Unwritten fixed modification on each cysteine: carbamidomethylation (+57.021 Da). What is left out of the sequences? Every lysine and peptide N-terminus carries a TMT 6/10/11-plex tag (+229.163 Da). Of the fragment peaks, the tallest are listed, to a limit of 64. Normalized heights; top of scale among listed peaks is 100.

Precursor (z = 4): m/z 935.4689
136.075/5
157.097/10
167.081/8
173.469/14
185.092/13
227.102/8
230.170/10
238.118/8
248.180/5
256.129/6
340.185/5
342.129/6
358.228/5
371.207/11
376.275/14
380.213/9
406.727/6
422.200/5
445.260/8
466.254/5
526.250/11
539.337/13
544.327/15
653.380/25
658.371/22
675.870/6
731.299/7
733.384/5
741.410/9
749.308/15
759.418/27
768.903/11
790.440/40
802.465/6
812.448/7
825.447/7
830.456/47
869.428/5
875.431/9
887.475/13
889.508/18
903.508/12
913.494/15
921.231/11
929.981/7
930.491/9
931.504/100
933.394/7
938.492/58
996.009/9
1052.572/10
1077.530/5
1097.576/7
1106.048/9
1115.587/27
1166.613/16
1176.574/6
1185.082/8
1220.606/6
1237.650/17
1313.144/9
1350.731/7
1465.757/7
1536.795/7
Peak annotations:
136.075 → Y immonium
157.097 → internal-PS-CO
167.081 → internal-PS-H2O
185.092 → internal-PS
227.102 → internal-PE
230.170 → cleaved tag
238.118 → internal-PSA-H2O
256.129 → internal-PSA
340.185 → internal-PEI
342.129 → internal-DPE
358.228 → b1
376.275 → y1
445.260 → b2
526.250 → internal-PEIAD
539.337 → y2
544.327 → b3
653.380 → y3
658.371 → b4
675.870 → y9²⁺
733.384 → y10²⁺
741.410 → b5-H2O
759.418 → b5
768.903 → y11²⁺
790.440 → y4
802.465 → a6
812.448 → b6-H2O
825.447 → y12²⁺
830.456 → b6
875.431 → y22³⁺
889.508 → y5
903.508 → a7
913.494 → b7-H2O
929.981 → y14-NH3²⁺
930.491 → y14-NH3²⁺ iso1
931.504 → b7
938.492 → y14²⁺
996.009 → y15²⁺
1052.572 → y6
1077.530 → y16²⁺
1097.576 → b9-H2O
1106.048 → y17²⁺
1115.587 → b9
1166.613 → y7
1176.574 → y19-NH3²⁺
1185.082 → y19²⁺
1220.606 → y20²⁺
1237.650 → y8
1350.731 → y9
1465.757 → y10
1536.795 → y11
Possible peptides:
1. QSVNTATPSPSAGTGYDPEIADIANYVHNYK, probability 0.99
Calculated monoisotopic mass: 3737.8579 Da; Precursor neutral mass: 3737.846 Da; Cleavage: one end was not made by the enzyme; Order taken from the database: P8-S9, P10-S11, G13-T14, P18-E19

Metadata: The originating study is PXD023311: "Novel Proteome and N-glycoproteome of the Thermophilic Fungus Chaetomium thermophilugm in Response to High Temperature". Source organism: Thermochaetoides thermophila. Peptides were generated by digestion with trypsin. Instrument: Q Exactive Plus (fragmentation by HCD).